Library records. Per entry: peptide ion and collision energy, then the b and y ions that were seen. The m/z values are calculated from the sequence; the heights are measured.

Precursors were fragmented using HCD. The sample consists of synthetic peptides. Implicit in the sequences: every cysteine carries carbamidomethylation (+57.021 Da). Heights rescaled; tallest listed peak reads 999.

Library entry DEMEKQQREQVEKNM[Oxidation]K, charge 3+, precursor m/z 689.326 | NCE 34
147.113 250 y1
245.077 999 b2
294.148 150 y2
376.117 130 b3
408.191 140 y3
505.160 90 b4
653.333 210 y10++
701.325 80 b11++
717.362 270 y11++
765.846 90 b12++
781.409 280 y12++
845.931 250 y13++
911.451 210 y14++

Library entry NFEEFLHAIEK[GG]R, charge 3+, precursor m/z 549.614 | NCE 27
175.119 10 y1
262.119 130 b2
391.161 40 b3
417.257 50 y2
434.243 110 y6++
490.785 70 y7++
546.299 70 y3
564.320 150 y8++
628.841 450 y9++
659.383 70 y4
693.362 999 y10++
730.421 120 y5
766.896 150 y11++
867.480 60 y6
980.564 10 y7

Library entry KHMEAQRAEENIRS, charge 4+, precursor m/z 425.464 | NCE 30
106.050 160 y1
133.584 30 b2++
188.121 40 y3++
199.104 30 b3++
262.151 819 y2
263.626 130 b4++
266.161 330 b2
294.485 50 b7+++
299.144 100 b5++
361.178 60 b9+++
375.235 939 y3
397.202 160 b3
404.193 100 b10+++
476.743 100 b8++
487.754 220 y8++
489.278 779 y4
524.251 190 y13+++
541.264 430 b9++
551.784 599 y9++
587.302 999 y10++
597.281 250 b5
605.785 260 b10++
618.321 230 y5
651.823 470 y11++
662.807 140 b11++
717.344 120 y12++
818.400 50 y7

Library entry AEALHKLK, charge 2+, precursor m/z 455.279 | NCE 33
147.113 310 y1
201.087 999 b2
260.197 180 y2
263.179 140 y4++
272.124 450 b3
319.721 90 y5++
355.240 300 y6++
385.208 30 b4
388.292 360 y3
419.761 150 y7++
522.267 120 b5
525.351 639 y4
638.435 300 y5
650.362 160 b6
709.472 679 y6
763.446 110 b7
838.515 100 y7

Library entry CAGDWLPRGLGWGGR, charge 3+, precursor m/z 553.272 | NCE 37
175.119 120 y1
232.075 120 b2
289.096 50 b3
289.162 40 y3
404.123 40 b4
429.738 10 y8++
478.265 440 y9++
532.263 90 y5
534.807 250 y10++
627.846 999 y11++
645.347 10 y6
685.360 140 y12++
702.368 120 y7
713.871 889 y13++
749.389 380 y14++
955.522 10 y9

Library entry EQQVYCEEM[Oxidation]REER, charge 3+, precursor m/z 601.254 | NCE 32
175.119 149 y1
258.108 117 b2
304.162 276 y2
368.674 42 y5++
386.167 42 b3
433.204 74 y3
497.717 106 y7++
577.732 340 y8++
659.264 999 y9++
708.798 425 y10++
772.827 393 y11++

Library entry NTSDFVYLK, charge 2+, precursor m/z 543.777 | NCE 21
147.113 90 y1
216.098 679 b2
260.197 60 y2
303.130 20 b3
418.157 30 b4
423.260 130 y3
486.755 130 y8++
522.329 60 y4
565.225 10 b5
664.294 20 b6
669.397 90 y5
784.424 200 y6
827.357 10 b7
871.456 999 y7
940.441 10 b8
972.504 50 y8

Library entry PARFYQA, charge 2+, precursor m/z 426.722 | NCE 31
236.637 93 b4++
318.169 155 b5++
325.198 433 b3
382.198 82 b6++
472.267 402 b4
635.330 999 b5
684.346 268 y5
755.383 463 y6
763.389 216 b6

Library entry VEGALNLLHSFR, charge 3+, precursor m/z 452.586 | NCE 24
175.119 20 y1
229.118 230 b2
273.643 20 y4++
286.140 30 b3
322.187 20 y2
330.185 10 y5++
386.727 20 y6++
409.219 90 y3
443.748 80 y7++
500.290 120 y8++
535.809 50 y9++
546.278 200 y4
564.320 999 y10++
628.841 400 y11++
659.362 150 y5
772.446 60 y6
886.489 90 y7
999.573 10 y8

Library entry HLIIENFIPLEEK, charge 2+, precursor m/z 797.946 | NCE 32
147.113 50 y1
251.150 759 b2
276.155 100 y2
364.234 260 b3
405.198 80 y3
434.240 10 b7++
477.318 90 b4
518.282 40 y4
606.361 60 b5
615.335 999 y5
616.332 170 y10++
720.404 70 b6
728.419 70 y6
729.416 20 y12++
867.472 210 b7
875.487 30 y7
980.556 160 b8
989.530 50 y8
1118.573 70 y9
1231.657 100 y10
1344.741 170 y11
1457.825 40 y12

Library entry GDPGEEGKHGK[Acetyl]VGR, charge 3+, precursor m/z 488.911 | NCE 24
173.056 143 b2
348.201 71 y6++
440.759 71 y8++
505.281 143 y9++
569.802 143 y10++
598.313 500 y11++
646.839 999 y12++

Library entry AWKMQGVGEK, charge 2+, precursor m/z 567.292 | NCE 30
147.113 490 y1
258.124 70 b2
276.155 100 y2
333.177 559 y3
386.219 230 b3
432.245 120 y4
489.267 589 y5
517.259 190 b4
617.325 529 y6
645.318 120 b5
702.339 110 b6
748.366 999 y7
801.408 220 b7
858.429 150 b8
987.472 350 b9

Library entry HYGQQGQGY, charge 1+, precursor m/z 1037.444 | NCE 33
182.081 80 y1
301.130 999 b2
358.151 240 b3
367.161 100 y3
424.183 50 y4
486.210 629 b4
552.241 180 y5
614.268 619 b5
671.290 380 b6
680.300 60 y6
737.321 180 y7
799.348 539 b7
856.370 270 b8
900.385 130 y8